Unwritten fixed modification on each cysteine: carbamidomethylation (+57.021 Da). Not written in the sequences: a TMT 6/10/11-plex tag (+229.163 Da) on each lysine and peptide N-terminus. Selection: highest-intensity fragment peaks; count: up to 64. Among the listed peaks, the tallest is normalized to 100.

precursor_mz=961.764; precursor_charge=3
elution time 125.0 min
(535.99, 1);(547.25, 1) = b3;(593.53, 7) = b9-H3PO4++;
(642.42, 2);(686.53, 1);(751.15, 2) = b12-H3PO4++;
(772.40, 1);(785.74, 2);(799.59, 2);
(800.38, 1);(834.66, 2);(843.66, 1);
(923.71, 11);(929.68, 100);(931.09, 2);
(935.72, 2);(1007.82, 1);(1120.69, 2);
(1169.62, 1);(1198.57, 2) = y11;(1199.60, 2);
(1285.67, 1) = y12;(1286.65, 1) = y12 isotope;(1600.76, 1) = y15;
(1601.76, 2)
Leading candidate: DSDRVAQS[+79.9663]DGEESPAEEGQLLGER
Match probability: 0.70
Other possibilities: DS[+79.9663]DRVAQSDGEESPAEEGQLLGER, 0.15
Localization is not certain.

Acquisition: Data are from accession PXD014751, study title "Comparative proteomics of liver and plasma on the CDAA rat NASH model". Taxonomy: Rattus norvegicus. The digesting enzyme was trypsin. Run on Orbitrap Fusion Lumos, fragmented with CID. MS2 resolution: low (0.5 m/z tolerance).